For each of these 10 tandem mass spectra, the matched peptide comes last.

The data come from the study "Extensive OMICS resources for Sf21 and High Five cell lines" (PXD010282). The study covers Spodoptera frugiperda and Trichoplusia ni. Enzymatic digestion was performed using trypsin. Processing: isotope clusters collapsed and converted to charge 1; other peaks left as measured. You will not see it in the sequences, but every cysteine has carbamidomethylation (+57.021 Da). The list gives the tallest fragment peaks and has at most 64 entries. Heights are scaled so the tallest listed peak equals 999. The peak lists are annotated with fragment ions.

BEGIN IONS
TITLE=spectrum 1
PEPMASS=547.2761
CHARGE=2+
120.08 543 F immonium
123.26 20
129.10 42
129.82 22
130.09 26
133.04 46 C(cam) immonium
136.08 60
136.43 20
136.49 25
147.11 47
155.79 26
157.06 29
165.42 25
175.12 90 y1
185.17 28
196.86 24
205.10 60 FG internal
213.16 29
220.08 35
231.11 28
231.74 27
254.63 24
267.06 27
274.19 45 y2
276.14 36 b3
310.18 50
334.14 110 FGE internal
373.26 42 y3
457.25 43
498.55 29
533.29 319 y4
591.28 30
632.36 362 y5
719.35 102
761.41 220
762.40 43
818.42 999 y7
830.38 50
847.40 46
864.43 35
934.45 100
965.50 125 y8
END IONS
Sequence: GAFGEVCVVR - 99%
Explained intensity: 68%
Bond coverage: 7 of 9
Order not fixed by the main ion series: G1-A2, G4-E5

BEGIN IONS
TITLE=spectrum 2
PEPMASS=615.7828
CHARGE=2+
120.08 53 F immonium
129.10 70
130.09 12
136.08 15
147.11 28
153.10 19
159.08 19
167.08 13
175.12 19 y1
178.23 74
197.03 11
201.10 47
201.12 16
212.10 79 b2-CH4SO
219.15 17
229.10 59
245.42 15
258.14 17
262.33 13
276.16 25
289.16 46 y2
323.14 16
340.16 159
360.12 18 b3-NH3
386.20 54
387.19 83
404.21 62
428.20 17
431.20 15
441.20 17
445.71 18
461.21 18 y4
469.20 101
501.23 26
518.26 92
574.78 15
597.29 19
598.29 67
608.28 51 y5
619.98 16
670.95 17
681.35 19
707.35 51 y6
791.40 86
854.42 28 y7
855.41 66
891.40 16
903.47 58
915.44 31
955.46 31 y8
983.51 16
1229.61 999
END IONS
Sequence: QM(+15.99)TFVFGDNR - 90%
Explained intensity: 13%
Bond coverage: 7 of 9
Species: Trichoplusia ni
Order not fixed by the main ion series: Q1-M2, G7-D8

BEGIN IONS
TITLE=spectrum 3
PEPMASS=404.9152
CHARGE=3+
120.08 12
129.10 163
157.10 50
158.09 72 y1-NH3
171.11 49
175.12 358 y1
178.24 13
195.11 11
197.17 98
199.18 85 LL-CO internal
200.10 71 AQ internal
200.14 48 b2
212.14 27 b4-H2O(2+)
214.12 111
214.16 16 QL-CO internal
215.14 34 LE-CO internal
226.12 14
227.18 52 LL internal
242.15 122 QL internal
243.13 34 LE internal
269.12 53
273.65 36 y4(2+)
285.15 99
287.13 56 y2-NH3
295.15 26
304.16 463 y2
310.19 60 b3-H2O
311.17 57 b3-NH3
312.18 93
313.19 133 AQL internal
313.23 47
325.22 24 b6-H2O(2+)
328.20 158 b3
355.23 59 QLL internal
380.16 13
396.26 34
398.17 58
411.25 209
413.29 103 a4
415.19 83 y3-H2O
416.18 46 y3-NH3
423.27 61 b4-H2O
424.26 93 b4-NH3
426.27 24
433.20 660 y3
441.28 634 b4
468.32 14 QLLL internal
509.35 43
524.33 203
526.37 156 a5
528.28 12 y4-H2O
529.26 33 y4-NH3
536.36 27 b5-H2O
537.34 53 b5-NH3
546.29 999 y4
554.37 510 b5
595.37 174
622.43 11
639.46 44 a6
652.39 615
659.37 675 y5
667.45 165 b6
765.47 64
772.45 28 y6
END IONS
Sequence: KAQLLLLEER - 99%
Explained intensity: 74%
Bond coverage: 8 of 9
Species: Trichoplusia ni
Order not fixed by the main ion series: K1-A2

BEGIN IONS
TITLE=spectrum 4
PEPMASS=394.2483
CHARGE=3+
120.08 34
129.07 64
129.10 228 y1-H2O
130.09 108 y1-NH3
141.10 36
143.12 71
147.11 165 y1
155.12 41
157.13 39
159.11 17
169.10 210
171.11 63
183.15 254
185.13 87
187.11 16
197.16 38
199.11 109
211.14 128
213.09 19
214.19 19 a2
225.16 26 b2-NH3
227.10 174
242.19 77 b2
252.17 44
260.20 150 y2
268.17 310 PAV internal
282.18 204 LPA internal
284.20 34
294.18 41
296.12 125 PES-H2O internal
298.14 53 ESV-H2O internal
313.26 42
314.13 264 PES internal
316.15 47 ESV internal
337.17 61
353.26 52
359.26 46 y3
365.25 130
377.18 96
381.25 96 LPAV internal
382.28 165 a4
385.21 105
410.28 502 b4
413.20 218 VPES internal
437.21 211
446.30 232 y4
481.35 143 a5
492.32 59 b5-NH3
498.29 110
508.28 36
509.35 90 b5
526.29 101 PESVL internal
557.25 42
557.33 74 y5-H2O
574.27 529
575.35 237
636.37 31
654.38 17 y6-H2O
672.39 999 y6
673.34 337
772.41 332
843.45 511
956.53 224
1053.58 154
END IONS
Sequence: KLPAVPESVLK - 99%
Explained intensity: 49%
Bond coverage: 7 of 10
Order not fixed by the main ion series: K1-L2, P3-A4, P6-E7

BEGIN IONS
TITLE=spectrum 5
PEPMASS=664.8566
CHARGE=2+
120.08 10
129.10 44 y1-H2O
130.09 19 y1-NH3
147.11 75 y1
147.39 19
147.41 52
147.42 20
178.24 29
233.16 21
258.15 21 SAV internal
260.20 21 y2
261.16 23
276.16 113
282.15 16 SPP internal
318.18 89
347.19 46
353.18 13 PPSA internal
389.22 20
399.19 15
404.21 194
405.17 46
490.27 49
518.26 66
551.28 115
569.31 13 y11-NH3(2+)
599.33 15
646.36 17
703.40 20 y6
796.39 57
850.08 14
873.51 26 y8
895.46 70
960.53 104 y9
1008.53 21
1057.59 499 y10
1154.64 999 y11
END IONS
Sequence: SSPPSAVTNEVIK - 99%
Explained intensity: 63%
Bond coverage: 7 of 12
Order not fixed by the main ion series: A6-V7, T8-V11

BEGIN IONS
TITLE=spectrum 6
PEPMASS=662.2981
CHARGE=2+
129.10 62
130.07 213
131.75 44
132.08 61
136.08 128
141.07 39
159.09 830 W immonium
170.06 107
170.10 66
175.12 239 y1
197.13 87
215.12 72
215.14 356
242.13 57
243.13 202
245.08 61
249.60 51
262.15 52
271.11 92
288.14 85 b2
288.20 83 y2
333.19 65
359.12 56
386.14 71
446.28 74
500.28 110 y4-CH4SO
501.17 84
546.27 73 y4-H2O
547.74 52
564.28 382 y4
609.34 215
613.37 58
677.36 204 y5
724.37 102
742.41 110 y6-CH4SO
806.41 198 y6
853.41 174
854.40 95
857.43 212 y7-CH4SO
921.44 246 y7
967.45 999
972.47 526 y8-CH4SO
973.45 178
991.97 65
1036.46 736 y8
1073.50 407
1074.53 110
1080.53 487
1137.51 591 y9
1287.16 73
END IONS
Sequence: WTDDEIEM(+15.99)LR - 99%
Explained intensity: 47%
Bond coverage: 8 of 9
Order not fixed by the main ion series: E7-M8

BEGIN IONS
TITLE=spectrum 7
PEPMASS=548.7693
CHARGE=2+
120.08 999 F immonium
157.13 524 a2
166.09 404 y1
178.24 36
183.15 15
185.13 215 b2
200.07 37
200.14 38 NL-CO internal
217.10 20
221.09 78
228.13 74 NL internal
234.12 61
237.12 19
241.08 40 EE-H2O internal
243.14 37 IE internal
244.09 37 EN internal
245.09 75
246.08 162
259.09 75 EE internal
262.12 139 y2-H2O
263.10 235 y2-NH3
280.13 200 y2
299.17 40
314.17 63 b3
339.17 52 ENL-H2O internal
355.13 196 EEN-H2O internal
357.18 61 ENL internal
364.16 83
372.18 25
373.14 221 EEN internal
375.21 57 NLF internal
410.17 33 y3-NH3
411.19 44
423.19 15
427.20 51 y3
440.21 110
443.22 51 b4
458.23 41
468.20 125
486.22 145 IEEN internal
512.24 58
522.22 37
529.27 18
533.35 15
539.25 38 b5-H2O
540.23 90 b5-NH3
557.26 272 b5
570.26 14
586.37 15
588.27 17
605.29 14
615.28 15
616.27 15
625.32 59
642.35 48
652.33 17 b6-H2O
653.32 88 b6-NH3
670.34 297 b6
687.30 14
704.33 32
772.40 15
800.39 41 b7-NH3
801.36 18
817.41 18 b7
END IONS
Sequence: AIEENLFNF - 99%
Explained intensity: 78%
Bond coverage: 7 of 8
Order not fixed by the main ion series: A1-I2

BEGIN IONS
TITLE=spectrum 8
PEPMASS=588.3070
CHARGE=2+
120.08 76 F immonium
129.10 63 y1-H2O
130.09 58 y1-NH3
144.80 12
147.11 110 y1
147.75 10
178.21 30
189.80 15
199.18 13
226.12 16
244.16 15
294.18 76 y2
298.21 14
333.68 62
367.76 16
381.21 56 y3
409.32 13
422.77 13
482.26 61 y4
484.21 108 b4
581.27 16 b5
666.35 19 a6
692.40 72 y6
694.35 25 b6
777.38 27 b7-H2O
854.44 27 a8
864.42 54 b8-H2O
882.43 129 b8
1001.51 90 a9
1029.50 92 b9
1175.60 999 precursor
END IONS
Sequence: (-17.03)-QTRDPITSFK - 99%
Explained intensity: 90%
Bond coverage: 6 of 9
Species: Trichoplusia ni
Order not fixed by the main ion series: Q1-D4

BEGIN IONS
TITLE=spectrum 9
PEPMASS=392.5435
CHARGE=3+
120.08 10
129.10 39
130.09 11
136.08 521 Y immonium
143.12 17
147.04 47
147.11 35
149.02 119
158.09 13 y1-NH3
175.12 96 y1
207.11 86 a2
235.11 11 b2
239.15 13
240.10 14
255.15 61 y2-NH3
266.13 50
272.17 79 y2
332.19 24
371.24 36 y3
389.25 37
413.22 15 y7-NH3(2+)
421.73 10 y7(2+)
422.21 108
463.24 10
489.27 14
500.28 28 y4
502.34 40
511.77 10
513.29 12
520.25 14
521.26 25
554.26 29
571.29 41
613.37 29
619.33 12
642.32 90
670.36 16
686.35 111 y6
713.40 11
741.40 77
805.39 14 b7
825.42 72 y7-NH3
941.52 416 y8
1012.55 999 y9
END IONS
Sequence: YAVRGEEVPR - 99%
Explained intensity: 73%
Bond coverage: 8 of 9
Order not fixed by the main ion series: G5-E6

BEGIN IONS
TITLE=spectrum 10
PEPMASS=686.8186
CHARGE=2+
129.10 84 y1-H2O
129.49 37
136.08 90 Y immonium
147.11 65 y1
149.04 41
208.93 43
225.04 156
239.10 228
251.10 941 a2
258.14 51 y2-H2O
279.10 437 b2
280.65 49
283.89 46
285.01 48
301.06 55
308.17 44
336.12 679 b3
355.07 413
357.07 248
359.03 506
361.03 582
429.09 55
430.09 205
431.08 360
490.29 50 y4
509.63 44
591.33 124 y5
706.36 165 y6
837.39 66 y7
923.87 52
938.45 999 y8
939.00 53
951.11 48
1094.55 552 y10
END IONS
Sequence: DYGVTMDTTLEK - 99%
Explained intensity: 56%
Bond coverage: 8 of 11
Species: Trichoplusia ni
Order not fixed by the main ion series: D1-Y2, T9-E11